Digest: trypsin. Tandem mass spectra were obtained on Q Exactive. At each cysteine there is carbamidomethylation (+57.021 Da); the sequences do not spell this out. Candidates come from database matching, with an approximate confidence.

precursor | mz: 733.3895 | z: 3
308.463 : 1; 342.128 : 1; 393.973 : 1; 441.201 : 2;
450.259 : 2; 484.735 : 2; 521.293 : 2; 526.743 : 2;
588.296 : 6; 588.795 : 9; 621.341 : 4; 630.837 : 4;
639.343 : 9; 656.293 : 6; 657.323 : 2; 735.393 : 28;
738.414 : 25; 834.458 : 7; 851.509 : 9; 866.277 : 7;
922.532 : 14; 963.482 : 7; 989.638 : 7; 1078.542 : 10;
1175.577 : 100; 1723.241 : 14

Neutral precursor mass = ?
First m/z − 1.00728, then × 3: 2197.147 Da.

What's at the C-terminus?
That is lysine (K).

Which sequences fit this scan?
* TSHITVVLATPDEVDVATTTK (confidence 0.99)

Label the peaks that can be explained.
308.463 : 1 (n/a); 342.128 : 1 (internal-PDE); 393.973 : 1 (n/a); 441.201 : 2 (internal-PDEV);
450.259 : 2 (y4); 484.735 : 2 (n/a); 521.293 : 2 (y5); 526.743 : 2 (n/a);
588.296 : 6 (y11²⁺); 588.795 : 9 (n/a); 621.341 : 4 (b6-H2O); 630.837 : 4 (n/a);
639.343 : 9 (b6); 656.293 : 6 (n/a); 657.323 : 2 (n/a); 735.393 : 28 (y7);
738.414 : 25 (b7); 834.458 : 7 (y8); 851.509 : 9 (b8); 866.277 : 7 (n/a);
922.532 : 14 (b9); 963.482 : 7 (y9); 989.638 : 7 (n/a); 1078.542 : 10 (y10);
1175.577 : 100 (y11); 1723.241 : 14 (n/a)

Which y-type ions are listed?
y4, y5, y7, y8, y9, y10 and y11.

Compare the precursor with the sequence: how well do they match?
Calc. m/z 733.3899, error -0.5 ppm.